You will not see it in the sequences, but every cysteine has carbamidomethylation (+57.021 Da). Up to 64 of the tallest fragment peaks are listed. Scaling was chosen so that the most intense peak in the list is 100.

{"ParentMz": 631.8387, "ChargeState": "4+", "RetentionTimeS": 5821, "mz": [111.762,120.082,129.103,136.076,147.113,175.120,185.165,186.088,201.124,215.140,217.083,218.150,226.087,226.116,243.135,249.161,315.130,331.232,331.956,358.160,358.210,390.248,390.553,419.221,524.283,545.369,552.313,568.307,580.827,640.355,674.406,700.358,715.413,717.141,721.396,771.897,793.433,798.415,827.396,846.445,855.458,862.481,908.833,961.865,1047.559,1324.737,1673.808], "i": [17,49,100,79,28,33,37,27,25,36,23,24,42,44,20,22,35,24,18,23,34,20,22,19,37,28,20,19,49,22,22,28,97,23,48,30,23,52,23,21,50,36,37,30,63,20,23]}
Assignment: LVDQALLTMDTYLGQFPDIKSR
Match confidence: fairly high, 90%
Chemical formula: C113H182N28O35S; Calculated mass: 2523.3043 Da; Explained intensity: 37%; Precursor neutral mass: 2523.326 Da
Peaks accounted for: y6 715.413 | imm. Y 136.076 | y9 1047.559 | imm. F 120.082 | y10++ 580.827 | y9++ 524.283 | a2 185.165 | y7 862.481 | internal DQA 315.130 | y6++ 358.210 | y1 175.120 | y14-NH3++ 827.396 | y3 390.248

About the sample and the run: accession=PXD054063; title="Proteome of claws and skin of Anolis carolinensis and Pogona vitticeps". The study covers Anolis carolinensis and Pogona vitticeps. Conditions of this sample: material: back skin. The proteins were cleaved with trypsin. Spectra were recorded on Orbitrap Exploris 480 using HCD fragmentation.